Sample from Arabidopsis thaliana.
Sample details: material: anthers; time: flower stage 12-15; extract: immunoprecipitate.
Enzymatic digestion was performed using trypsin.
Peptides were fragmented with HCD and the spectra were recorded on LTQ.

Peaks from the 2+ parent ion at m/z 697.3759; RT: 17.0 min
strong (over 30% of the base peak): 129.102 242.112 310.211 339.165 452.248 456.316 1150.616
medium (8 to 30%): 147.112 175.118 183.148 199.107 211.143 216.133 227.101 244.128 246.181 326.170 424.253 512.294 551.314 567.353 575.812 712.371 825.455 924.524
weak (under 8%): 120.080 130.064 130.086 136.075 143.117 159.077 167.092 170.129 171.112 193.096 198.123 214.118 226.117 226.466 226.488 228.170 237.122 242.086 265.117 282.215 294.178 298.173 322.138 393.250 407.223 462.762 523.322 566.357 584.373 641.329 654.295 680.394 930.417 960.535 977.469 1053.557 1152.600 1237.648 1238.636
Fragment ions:
mz,ion
175.118,y1
512.294,y4
641.329,y5
712.371,y6
825.455,y7
924.524,y8
462.762,y8 2+
1053.557,y9
1150.616,y10
575.812,y10 2+
1237.648,y11
244.128,b2
226.117,b2-H2O
129.102,a1
216.133,a2
326.170,internal-PEV
Best hit: [+57.0215]-VSPEVIAEHTVR 75%; or something unlisted 25%
Precursor neutral mass: 1392.737 Da